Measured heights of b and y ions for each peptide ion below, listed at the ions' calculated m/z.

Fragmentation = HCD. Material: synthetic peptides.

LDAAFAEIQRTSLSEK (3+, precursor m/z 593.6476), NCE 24
1303.664: 1 "b12";
1261.675: 1 "y11";
1190.638: 1 "y10";
1115.584: 1 "b10";
1061.595: 1 "y9";
948.511: 1 "y8";
833.426: 49 "y15^2";
820.452: 1 "y7";
816.915: 1 "b15^2";
775.912: 100 "y14^2";
752.394: 1 "b14^2";
740.394: 42 "y13^2";
718.341: 1 "b7";
704.875: 81 "y12^2";
664.351: 1 "y6";
631.341: 39 "y11^2";
608.820: 1 "b11^2";
595.822: 9 "y10^2";
589.298: 1 "b6";
563.304: 1 "y5";
558.296: 1 "b10^2";
531.301: 3 "y9^2";
518.261: 3 "b5";
476.271: 1 "y4";
474.759: 1 "y8^2";
410.730: 1 "y7^2";
371.193: 9 "b4";
363.187: 2 "y3";
300.155: 20 "b3";
276.155: 1 "y2";
229.118: 44 "b2";
147.113: 2 "y1"

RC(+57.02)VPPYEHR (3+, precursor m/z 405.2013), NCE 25
798.389: 6 "y6";
701.337: 51 "y5";
604.284: 23 "y4";
441.220: 17 "y3";
416.207: 100 "b3";
399.698: 22 "y6^2";
387.192: 12 "b6^2";
351.172: 7 "y5^2";
317.139: 9 "b2";
312.178: 17 "y2";
257.134: 34 "b4^2";
175.119: 28 "y1"

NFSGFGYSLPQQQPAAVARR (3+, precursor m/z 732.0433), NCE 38
1221.681: 24 "y11";
996.570: 6 "y9";
967.006: 80 "y18^2";
923.490: 49 "y17^2";
894.979: 23 "y16^2";
868.511: 7 "y8";
821.445: 74 "y15^2";
792.934: 24 "y14^2";
740.453: 25 "y7";
711.402: 43 "y13^2";
667.886: 25 "y12^2";
611.344: 100 "y11^2";
370.730: 8 "y7^2";
349.151: 19 "b3";
262.119: 73 "b2";
175.119: 75 "y1"

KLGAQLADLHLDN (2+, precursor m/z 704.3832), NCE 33
1279.664: 5 "y12";
1166.580: 19 "y11";
1160.679: 1 "b11";
1109.559: 3 "y10";
1047.595: 14 "b10";
1038.521: 3 "y9";
910.536: 61 "b9";
797.452: 39 "b8";
726.342: 11 "y6";
682.425: 9 "b7";
640.336: 2 "y12^2";
638.356: 56 "b12^2";
611.388: 6 "b6";
611.315: 25 "y5";
580.843: 20 "b11^2";
524.301: 100 "b10^2";
498.303: 7 "b5";
498.231: 51 "y4";
399.229: 3 "b8^2";
370.245: 8 "b4";
361.172: 16 "y3";
299.208: 6 "b3";
248.088: 16 "y2";
242.186: 22 "b2";
133.061: 19 "y1"

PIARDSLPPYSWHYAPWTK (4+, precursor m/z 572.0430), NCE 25
766.870: 73 "y12^2";
765.393: 23 "y6";
753.425: 65 "b7";
730.037: 35 "y18^3";
718.343: 57 "y11^2";
692.343: 46 "y17^3";
669.817: 8 "y10^2";
640.341: 19 "b6";
602.330: 12 "y5";
599.317: 6 "b11^2";
585.626: 6 "b15^3";
561.947: 4 "b14^3";
555.801: 5 "b10^2";
553.309: 16 "b5";
544.769: 6 "y8^2";
531.293: 10 "y4";
511.582: 100 "y12^3";
507.593: 9 "b13^3";
479.231: 6 "y11^3";
474.269: 4 "b9^2";
451.730: 10 "y7^2";
425.743: 23 "b8^2";
377.216: 36 "b7^2";
320.674: 17 "b6^2";
282.181: 3 "b3";
277.158: 8 "b5^2";
248.160: 7 "y2";
211.144: 14 "b2";
147.113: 12 "y1"

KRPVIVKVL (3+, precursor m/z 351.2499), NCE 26
821.572: 3 "b7";
693.477: 30 "b6";
670.486: 3 "y6";
594.409: 9 "b5";
571.418: 15 "y5";
481.325: 20 "b4";
460.824: 14 "b8^2";
458.334: 48 "y4";
411.290: 9 "b7^2";
384.273: 15 "y7^2";
382.256: 4 "b3";
359.265: 27 "y3";
347.242: 1 "b6^2";
297.708: 4 "b5^2";
286.213: 4 "y5^2";
285.203: 11 "b2";
241.166: 5 "b4^2";
231.170: 15 "y2";
229.670: 3 "y4^2";
191.632: 1 "b3^2";
143.105: 2 "b2^2";
132.102: 100 "y1"

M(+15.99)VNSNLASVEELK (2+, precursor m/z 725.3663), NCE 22
1303.620: 6 "b12";
1302.690: 5 "y12";
1203.622: 100 "y11";
1190.536: 6 "b11";
1089.579: 36 "y10";
1061.493: 5 "b10";
1002.547: 22 "y9";
932.451: 7 "b9";
888.504: 27 "y8";
833.382: 4 "b8";
775.420: 67 "y7";
746.350: 16 "b7";
704.383: 50 "y6";
675.313: 29 "b6";
651.849: 1 "y12^2";
617.350: 12 "y5";
602.314: 7 "y11^2";
562.229: 11 "b5";
518.282: 29 "y4";
448.186: 12 "b4";
389.239: 12 "y3";
361.154: 24 "b3";
260.197: 12 "y2";
247.111: 68 "b2";
147.113: 12 "y1"

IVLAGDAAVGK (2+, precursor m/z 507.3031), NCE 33
900.515: 10 "y10";
801.446: 100 "y9";
688.362: 61 "y8";
617.325: 46 "y7";
560.304: 5 "y6";
445.277: 15 "y5";
401.227: 3 "y9^2";
397.281: 1 "b4";
374.240: 11 "y4";
326.244: 11 "b3";
303.203: 19 "y3";
213.160: 82 "b2";
204.134: 13 "y2";
147.113: 2 "y1"